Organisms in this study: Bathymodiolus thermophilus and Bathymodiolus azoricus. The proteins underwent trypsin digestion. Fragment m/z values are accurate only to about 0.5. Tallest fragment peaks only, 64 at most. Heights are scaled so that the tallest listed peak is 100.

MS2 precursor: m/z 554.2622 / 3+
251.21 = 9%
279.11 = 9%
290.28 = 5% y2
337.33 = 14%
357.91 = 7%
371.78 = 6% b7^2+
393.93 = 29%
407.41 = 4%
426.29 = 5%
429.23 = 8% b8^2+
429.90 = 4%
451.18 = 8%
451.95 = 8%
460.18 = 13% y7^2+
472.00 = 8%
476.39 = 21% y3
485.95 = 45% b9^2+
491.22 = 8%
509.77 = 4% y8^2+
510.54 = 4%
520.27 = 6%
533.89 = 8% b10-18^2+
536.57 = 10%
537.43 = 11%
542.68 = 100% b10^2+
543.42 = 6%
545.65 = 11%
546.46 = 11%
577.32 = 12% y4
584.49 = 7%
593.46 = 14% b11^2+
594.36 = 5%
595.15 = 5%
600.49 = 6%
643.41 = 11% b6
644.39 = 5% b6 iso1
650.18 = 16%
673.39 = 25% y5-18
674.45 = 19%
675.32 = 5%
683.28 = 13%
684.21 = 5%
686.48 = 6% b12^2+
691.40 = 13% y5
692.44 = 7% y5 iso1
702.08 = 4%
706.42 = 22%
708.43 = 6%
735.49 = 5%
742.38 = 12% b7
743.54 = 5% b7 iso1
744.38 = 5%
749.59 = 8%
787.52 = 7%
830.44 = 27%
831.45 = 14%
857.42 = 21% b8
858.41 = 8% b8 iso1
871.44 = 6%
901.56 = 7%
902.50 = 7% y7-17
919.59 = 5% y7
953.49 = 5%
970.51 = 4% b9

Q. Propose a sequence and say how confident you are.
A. DGHGYLVDLNTWDR
Posterior probability: 99%
Other possibilities: none close

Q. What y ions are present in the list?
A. y2, y3, y4, y5, y7 and y8.

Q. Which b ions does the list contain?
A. b6, b7, b8, b9, b10, b11 and b12.